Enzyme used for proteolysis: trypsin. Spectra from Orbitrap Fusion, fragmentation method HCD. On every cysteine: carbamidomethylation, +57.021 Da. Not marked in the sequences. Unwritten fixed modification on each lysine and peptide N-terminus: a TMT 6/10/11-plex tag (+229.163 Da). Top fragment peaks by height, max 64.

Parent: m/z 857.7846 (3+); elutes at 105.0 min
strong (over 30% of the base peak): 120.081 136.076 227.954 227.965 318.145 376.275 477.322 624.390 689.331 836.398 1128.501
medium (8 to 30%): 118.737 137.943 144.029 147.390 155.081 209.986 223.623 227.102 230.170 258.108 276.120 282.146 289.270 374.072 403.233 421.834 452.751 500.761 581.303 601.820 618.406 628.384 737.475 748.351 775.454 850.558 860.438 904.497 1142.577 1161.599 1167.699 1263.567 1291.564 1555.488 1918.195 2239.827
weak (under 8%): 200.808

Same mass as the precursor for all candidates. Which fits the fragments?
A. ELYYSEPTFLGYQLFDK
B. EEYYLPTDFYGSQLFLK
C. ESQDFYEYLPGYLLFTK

C
b and y ions that find a matching peak: 1 for A, 1 for B and 10 for C.

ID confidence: 99%
Explained peaks: y1 = 376.275, y2 = 477.322, y3 = 624.390, y4 = 737.475, y5 = 850.558, y8 = 1167.699, b4 = 689.331, b5 = 836.398, b7 = 1128.501, b8 = 1291.564, a8 = 1263.567, internal-PG = 155.081, internal-PGY = 318.145, Imm-F = 120.081, Imm-Y = 136.076, tag ion = 230.170